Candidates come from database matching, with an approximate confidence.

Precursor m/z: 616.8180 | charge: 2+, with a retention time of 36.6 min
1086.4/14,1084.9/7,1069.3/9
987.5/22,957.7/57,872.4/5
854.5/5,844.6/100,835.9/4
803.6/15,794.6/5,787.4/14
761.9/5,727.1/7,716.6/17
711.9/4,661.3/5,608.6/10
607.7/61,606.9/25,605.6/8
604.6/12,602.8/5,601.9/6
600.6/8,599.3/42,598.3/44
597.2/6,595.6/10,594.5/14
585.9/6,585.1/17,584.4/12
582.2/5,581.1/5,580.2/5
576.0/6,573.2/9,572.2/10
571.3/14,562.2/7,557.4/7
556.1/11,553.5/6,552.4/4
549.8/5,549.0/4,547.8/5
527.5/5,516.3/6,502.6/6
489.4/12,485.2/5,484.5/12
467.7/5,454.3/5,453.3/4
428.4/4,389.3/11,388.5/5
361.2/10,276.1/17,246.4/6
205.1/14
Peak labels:
246.4 y2
489.4 y4
716.6 y6
787.4 y7
844.6 y8
957.7 y9
205.1 b2
276.1 b3
389.3 b4
872.4 b9
987.5 b10
1086.4 b11
584.4 y5-H2O
428.4 b5-H2O
854.5 b9-H2O
361.2 y3 or a4
607.7 precursor-H2O 2+
Proposed sequence: M(ox)GALGANLQDVK 0.99
Elemental formula: C51H89N15O18S; Calculated monoisotopic mass: 1231.6231 Da; Precursor mass error: -1.3 ppm; Share of listed intensity explained: 47%; Bond coverage: 9 of 11; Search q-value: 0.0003; Organism: Trypanosoma brucei; Measured neutral mass: 1231.621 Da

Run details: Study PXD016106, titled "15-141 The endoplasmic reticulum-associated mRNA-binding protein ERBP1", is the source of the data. Sample species: Trypanosoma brucei. Tandem affinity purification of TAP-ERBP1 (IgG sepharose, TEV cleavage, calmodulin column, EGTA elution) from bloodstream-form T. brucei; co-purifying proteins analysed by LC-MS on an LTQ Orbitrap; label-free quantification. Sample details: material: bloodstream-form cells, affinity-purified protein complexes; extract: tandem affinity purification eluate. Protease: trypsin. MS/MS on LTQ Orbitrap, fragmentation by CID. Expect fragment mass errors of up to 0.5 m/z.